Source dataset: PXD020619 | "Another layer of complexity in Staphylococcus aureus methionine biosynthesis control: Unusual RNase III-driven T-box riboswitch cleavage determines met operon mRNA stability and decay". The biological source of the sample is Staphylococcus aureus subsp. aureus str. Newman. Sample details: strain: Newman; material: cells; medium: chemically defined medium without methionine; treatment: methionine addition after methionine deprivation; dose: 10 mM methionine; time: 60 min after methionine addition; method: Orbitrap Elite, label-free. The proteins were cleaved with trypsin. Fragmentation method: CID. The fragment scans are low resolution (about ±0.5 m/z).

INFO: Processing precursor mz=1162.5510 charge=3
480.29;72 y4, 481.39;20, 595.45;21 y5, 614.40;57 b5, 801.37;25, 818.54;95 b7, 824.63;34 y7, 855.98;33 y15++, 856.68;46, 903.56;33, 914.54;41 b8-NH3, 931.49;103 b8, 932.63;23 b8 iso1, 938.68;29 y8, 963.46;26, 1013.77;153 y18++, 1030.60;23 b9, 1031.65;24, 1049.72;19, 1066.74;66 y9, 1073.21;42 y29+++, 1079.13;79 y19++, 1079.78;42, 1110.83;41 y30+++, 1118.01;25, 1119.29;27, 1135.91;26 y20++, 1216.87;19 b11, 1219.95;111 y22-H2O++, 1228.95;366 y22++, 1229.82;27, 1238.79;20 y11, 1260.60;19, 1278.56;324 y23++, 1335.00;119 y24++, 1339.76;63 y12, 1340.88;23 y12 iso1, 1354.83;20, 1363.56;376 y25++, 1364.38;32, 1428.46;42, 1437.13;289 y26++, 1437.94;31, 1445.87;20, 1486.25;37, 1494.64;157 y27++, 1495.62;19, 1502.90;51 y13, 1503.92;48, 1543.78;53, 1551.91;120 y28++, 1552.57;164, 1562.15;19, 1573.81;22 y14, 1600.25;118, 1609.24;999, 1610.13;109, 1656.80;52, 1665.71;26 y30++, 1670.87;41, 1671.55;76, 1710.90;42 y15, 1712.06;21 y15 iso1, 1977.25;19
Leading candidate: [Carbamidomethyl]-VLNDDFGLVEGLMTTIHAYTGDQNTQDAPHR - 85%; or other - 15%
Chemical formula: C149H229N43O52S; Precursor mass error: -0.2 ppm; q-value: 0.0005